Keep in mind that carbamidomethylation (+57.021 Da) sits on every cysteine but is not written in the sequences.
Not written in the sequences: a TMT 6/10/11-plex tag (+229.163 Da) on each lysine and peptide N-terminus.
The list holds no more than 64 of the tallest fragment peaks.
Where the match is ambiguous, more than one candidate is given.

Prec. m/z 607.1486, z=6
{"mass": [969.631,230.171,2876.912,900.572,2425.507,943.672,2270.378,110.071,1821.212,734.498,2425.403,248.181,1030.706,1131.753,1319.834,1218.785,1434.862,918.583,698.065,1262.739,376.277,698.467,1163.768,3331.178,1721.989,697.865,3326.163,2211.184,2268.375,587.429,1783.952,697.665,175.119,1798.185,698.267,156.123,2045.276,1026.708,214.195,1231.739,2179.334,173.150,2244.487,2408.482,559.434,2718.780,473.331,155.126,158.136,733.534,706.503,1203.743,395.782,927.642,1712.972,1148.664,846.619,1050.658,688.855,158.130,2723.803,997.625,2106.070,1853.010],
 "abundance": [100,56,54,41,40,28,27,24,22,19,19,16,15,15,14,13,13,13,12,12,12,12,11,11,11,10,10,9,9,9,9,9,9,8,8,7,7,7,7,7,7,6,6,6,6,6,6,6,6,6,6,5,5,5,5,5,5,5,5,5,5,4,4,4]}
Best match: KFPSPPHS[+79.9663]SNGHS[+79.9663]PQDTSTSPIKK (30%) or KFPS[+79.9663]PPHSSNGHS[+79.9663]PQDTSTSPIKK (20%) or KFPSPPHSS[+79.9663]NGHS[+79.9663]PQDTSTSPIKK (20%) or KFPS[+79.9663]PPHS[+79.9663]SNGHSPQDTSTSPIKK (10%)
Precursor neutral mass: 3636.848 Da
Annotation, taking the likeliest candidate:
y1+ 376.277
y2+ 733.534
y3+ 846.619
y4+ 943.672
y5+ 1030.706
y6+ 1131.753
y7+ 1218.785
y8+ 1319.834
y9+ 1434.862
b1+ 587.429
b2+ 734.498
b4+ 918.583
b4-H2O+ 900.572
b5-H2O+ 997.625
b7-H2O+ 1231.739
a1+ 559.434
a2+ 706.503
H immonium 110.071
intact tag 230.171

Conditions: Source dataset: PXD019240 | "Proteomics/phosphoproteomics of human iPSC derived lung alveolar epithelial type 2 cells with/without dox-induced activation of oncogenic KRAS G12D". Sample from Homo sapiens. Enzyme: trypsin. Spectra from Q Exactive HF-X. The software merged each recognised isotope cluster into one peak at charge 1.